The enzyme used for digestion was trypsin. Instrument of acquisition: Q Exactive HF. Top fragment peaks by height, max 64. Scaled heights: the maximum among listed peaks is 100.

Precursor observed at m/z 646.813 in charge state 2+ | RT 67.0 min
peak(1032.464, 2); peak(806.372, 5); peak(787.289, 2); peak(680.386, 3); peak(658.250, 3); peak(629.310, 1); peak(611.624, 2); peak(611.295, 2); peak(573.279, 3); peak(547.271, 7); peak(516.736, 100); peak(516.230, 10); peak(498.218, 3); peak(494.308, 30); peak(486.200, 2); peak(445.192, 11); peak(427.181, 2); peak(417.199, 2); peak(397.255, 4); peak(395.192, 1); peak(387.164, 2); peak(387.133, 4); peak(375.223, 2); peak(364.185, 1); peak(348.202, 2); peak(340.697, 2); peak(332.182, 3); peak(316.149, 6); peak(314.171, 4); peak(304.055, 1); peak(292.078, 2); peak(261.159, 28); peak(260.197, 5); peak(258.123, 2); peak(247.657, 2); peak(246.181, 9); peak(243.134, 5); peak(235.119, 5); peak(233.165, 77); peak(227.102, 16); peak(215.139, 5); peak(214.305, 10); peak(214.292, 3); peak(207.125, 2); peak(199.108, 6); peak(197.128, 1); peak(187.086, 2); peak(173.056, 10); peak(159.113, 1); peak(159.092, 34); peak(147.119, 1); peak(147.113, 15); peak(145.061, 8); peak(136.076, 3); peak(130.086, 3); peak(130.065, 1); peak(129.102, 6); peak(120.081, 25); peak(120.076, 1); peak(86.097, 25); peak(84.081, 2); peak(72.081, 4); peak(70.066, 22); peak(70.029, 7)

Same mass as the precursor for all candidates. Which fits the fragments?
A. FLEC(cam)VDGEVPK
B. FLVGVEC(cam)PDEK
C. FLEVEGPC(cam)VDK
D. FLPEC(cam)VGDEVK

Option D, FLPEC(cam)VGDEVK. Matched b and y ions by option: 5 for A, 5 for B, 5 for C and 9 for D.

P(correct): 99%
Labelled peaks: imm(P) = 70.066 | imm(V) = 72.081 | imm(K-NH3) = 84.081 | imm(L/I) = 86.097 | imm(F) = 120.081 | y1-H2O = 129.102 | y1-NH3 = 130.086 | GD-CO internal = 145.061 | y1 = 147.113 | GD internal = 173.056 | PE-CO internal = 199.108 | PE internal = 227.102 | a2 = 233.165 | y2 = 246.181 | b2 = 261.159 | y3 = 375.223 | PEC(cam) internal = 387.133 | PEC(cam)V internal = 486.200 | y9(2+) = 516.736 | y5 = 547.271 | y10(2+) = 573.279 | y6-NH3 = 629.310 | PEC(cam)VGD internal = 658.250 | y7 = 806.372 | y9 = 1032.464